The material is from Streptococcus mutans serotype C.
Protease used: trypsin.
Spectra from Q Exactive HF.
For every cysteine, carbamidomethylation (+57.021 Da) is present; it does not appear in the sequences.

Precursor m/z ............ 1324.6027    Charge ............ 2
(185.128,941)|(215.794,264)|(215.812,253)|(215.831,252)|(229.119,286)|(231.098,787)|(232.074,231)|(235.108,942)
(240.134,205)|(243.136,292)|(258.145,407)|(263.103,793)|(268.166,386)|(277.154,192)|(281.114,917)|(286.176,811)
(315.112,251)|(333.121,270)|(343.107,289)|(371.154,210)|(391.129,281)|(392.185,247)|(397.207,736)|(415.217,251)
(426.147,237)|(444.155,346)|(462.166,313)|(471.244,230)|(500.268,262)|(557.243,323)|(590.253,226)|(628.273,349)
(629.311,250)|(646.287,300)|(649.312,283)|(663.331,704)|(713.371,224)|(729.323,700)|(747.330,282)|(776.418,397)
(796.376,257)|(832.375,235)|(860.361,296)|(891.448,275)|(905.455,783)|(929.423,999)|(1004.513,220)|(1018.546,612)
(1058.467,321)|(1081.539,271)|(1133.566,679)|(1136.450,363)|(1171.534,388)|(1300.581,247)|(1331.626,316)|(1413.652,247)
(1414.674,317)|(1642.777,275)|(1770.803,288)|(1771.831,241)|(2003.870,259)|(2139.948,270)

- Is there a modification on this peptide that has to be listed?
  No modification to report.

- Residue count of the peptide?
  Number of residues: 22.

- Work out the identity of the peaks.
  281.114 = y(2), 929.423 = y(7), 1058.467 = y(8), 1171.534 = y(9), 1300.581 = y(10), 1413.652 = y(11), 1770.803 = y(14), 185.128 = b(2), 286.176 = b(3), 415.217 = b(4), 646.287 = b(6), 747.330 = b(7), 1136.450 = b(10), 2139.948 = b(18), 263.103 = y(2)-H2O, 268.166 = b(3)-H2O, 397.207 = b(4)-H2O, 557.243 = b(5)-H2O, 628.273 = b(6)-H2O, 729.323 = b(7)-H2O, 860.361 = b(8)-H2O, 229.119 = int(EV), 231.098 = int(TE), 232.074 = int(CA), 240.134 = int(EK-H2O), 258.145 = int(EK), 277.154 = int(YI), 315.112 = int(CAT-H2O), 333.121 = int(CAT), 391.129 = int(TEC), 462.166 = int(TECA), 471.244 = int(EEVL), 500.268 = int(ELEK)

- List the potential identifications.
  ALTECATMEEVLELEKEYIDFD, 99%

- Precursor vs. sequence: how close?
  From the calculated m/z, 1324.6033, an error of -0.5 ppm follows.

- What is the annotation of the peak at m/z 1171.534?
  Identity of m/z 1171.534: y(9) - the last 9 residues (LEKEYIDFD), charge 1+.

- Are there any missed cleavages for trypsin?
  Uncut after K16; total 1.